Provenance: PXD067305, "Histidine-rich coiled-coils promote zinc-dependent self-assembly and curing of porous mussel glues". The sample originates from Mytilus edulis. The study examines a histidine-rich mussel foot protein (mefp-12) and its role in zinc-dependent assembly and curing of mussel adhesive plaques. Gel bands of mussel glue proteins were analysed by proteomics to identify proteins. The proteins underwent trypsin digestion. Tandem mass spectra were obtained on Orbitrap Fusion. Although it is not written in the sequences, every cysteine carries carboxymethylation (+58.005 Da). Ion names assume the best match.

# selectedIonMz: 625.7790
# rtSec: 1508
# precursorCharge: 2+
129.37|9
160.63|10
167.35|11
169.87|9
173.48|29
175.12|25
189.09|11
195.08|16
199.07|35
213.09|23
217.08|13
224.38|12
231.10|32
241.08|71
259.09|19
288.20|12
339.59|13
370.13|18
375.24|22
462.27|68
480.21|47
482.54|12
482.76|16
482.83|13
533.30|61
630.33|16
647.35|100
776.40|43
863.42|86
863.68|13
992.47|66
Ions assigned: 175.12 = y1, 288.20 = y2, 375.24 = y3, 462.27 = y4, 533.30 = y5, 647.35 = y6, 776.40 = y7, 863.42 = y8, 992.47 = y9, 259.09 = b2, 630.33 = y6-17, 241.08 = b2-18, 370.13 = b3-18, 231.10 = a2, 189.09 = internal ES-28, 199.07 = internal ES-18, 217.08 = internal ES
Peptide call: EEESENASSLR
Chance of being right: 0.99
Precursor error: +1.0 ppm
Intensity explained: 75%
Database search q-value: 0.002
Taxon: Mytilus edulis
Cleavage: one end was not made by the enzyme
Order not fixed by the main ion series: none